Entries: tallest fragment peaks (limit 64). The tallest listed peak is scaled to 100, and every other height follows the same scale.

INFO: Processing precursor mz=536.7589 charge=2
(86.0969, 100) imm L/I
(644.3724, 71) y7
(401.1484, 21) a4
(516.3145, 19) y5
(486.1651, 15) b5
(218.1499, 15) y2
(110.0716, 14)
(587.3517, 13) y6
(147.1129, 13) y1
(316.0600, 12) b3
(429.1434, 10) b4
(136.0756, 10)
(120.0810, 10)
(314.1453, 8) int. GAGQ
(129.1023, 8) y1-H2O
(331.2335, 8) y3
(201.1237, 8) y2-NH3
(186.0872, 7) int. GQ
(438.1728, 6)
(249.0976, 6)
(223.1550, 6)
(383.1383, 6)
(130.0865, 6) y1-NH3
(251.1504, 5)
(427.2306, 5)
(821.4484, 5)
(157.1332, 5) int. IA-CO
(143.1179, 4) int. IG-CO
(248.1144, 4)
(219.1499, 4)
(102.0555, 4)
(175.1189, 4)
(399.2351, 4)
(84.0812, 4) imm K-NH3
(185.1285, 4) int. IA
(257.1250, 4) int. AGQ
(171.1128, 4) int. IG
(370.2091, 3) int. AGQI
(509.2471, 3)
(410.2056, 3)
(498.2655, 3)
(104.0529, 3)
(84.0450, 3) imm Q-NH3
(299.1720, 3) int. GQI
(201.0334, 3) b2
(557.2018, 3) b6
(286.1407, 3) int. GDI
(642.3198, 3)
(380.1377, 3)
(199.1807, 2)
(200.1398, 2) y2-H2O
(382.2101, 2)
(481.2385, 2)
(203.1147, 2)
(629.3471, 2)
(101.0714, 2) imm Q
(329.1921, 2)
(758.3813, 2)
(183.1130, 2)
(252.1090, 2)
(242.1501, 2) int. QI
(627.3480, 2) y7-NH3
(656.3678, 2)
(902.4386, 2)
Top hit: C[Pyro-carbamidomethyl]GDIGAGQIAK (0.75)

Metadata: The material is from Psylliodes chrysocephalus. Cleavage enzyme: trypsin. Spectra were acquired by HCD fragmentation; the instrument was Q Exactive.